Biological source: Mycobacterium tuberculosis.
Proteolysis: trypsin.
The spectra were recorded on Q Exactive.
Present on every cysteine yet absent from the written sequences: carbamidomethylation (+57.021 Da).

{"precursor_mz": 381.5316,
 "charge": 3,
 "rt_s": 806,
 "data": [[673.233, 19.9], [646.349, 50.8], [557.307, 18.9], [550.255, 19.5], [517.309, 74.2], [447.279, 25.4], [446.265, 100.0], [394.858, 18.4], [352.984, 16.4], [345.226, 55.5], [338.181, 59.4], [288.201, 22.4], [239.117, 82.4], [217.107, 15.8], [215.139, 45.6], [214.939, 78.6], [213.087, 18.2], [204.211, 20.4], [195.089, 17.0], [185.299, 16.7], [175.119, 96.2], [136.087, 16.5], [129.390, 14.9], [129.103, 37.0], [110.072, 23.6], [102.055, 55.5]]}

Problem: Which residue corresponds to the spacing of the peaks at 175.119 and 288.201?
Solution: The peaks are 113.082 apart, matching leucine or isoleucine (L/I) with residue mass 113.084.

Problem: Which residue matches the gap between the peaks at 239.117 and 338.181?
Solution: The difference is 99.064, which corresponds to valine (V), residue mass 99.068.

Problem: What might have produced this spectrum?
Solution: THVETETGIR (confidence 0.99)

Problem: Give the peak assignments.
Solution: immonium E 102.055, immonium H 110.072, y1 175.119, b2 239.117, y2 288.201, b3 338.181, y3 345.226, y4 446.265, b5-H2O 550.255, y5-H2O 557.307

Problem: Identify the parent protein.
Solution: Mycocerosate synthase (mas, A0ABD4Q2W2), residues 2068 to 2077; the same sequence is also encoded elsewhere (other genes: 1).

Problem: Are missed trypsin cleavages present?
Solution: The peptide contains none.

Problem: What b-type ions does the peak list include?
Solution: b2 and b3.

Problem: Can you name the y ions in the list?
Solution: y1, y2, y3 and y4.